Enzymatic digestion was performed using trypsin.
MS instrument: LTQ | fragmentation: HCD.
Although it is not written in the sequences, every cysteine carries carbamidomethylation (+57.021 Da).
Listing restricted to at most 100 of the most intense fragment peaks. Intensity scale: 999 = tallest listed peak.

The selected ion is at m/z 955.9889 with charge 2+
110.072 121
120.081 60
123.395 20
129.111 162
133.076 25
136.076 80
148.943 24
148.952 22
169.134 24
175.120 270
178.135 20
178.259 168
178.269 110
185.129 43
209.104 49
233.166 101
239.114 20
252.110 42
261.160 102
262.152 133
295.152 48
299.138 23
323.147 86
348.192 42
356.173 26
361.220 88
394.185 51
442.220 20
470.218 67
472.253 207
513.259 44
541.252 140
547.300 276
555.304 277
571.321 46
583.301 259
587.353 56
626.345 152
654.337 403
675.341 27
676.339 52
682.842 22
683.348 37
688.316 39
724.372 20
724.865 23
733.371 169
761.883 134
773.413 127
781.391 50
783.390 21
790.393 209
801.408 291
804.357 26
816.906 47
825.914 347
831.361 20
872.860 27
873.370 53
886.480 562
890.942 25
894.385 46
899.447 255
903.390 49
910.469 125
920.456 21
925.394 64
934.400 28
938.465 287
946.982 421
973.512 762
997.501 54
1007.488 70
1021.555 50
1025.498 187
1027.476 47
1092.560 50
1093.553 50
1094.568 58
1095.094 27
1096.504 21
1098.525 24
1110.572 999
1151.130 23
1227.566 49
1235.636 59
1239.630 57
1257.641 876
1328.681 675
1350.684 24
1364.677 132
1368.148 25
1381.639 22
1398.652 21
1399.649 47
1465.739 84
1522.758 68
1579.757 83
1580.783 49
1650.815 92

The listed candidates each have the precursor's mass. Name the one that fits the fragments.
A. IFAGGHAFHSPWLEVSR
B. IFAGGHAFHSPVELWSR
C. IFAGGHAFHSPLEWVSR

C
b and y ions with a match: 24 for A, 24 for B and 27 for C.

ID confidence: 99%
Identified fragments: 110.07 = immonium H, 120.08 = immonium F, 175.12 = y1, 209.10 = internal HA, 233.17 = a2, 252.11 = internal GGH, 261.16 = b2, 262.15 = y2, 323.15 = internal AGGH, 356.17 = internal HAF, 361.22 = y3, 547.30 = y4, 555.30 = a6, 583.30 = b6, 626.35 = a7, 654.34 = b7, 676.34 = y5, 682.84 = b13 2+, 724.37 = y12-H2O 2+, 724.87 = y12-NH3 2+, 733.37 = y12 2+, 761.88 = y13 2+, 773.41 = a8, 781.39 = y14-H2O 2+, 783.39 = b8-H2O, 790.39 = y14 2+, 801.41 = b8, 816.91 = y15-H2O 2+, 825.91 = y15 2+, 886.48 = y7, 890.94 = y16-NH3 2+, 899.45 = y16 2+, 910.47 = a9, 920.46 = b9-H2O, 938.47 = b9, 946.98 = precursor-H2O 2+, 973.51 = y8, 997.50 = a10, 1007.49 = b10-H2O, 1025.50 = b10, 1092.56 = y9-H2O, 1093.55 = y9-NH3, 1110.57 = y9, 1235.64 = b12, 1239.63 = y10-H2O, 1257.64 = y10, 1328.68 = y11, 1364.68 = b13, 1465.74 = y12, 1522.76 = y13, 1650.82 = y15